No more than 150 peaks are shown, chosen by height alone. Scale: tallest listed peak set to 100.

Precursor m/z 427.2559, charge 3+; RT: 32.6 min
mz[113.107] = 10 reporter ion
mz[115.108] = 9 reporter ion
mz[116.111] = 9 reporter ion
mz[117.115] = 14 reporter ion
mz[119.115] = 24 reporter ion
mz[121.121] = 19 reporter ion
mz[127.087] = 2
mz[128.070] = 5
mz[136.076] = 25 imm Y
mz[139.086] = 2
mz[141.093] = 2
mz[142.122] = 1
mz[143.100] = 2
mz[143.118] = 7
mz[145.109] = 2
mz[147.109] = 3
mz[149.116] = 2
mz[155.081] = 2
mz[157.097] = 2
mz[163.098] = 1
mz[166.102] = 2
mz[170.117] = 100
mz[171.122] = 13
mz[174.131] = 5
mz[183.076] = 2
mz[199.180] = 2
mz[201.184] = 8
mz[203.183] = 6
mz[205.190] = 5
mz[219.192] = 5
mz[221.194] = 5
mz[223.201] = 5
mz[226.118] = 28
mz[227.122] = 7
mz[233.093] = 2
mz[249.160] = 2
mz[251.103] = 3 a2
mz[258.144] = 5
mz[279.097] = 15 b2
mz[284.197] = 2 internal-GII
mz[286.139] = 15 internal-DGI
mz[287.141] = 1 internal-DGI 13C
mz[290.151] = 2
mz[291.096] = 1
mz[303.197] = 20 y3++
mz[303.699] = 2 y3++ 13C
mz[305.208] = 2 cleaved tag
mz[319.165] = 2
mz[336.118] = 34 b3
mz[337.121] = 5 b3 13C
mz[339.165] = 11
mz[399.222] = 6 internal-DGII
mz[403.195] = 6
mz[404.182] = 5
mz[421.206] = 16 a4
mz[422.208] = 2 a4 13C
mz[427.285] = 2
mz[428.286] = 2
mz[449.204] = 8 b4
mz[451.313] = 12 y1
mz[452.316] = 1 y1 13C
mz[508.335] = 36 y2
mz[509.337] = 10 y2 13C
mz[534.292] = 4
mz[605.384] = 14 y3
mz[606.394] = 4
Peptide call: YDGIILPGK(itraq8) [very high, 99%]
Monoisotopic mass: 1278.7490 Da; Error: -2.5 ppm; Bonds covered: 6 of 8; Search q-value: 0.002; Measured neutral mass: 1278.746 Da; Order not shown by the fragments: Y1-D2

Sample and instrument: Proteins were cut into peptides with trypsin. What were the spectra measured on? Q Exactive.